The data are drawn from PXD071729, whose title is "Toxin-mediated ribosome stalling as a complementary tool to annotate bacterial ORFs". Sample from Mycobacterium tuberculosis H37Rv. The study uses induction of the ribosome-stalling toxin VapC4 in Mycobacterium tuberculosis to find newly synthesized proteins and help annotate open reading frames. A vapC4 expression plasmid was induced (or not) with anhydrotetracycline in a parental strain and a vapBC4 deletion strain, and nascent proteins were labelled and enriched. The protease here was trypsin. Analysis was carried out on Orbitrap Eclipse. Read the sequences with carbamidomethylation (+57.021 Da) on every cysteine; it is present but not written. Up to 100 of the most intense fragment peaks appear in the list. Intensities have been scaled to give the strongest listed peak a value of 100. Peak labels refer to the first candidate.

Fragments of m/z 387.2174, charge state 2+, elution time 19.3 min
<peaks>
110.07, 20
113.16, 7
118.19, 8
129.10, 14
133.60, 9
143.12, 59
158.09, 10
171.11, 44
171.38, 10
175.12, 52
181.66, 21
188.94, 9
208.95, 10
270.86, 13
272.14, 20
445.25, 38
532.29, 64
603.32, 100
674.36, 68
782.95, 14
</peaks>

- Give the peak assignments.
  143.12 (a2) | 158.09 (y1-NH3) | 171.11 (b2) | 175.12 (y1) | 272.14 (y2-NH3) | 445.25 (y4) | 532.29 (y5) | 603.32 (y6) | 674.36 (y7)

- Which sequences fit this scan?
  VAASGVNR
How sure: confident
Other candidates: none close

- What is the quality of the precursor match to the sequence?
  Taking 387.2169 as the calculated m/z, the error equals +1.4 ppm.

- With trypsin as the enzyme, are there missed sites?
  No site was missed.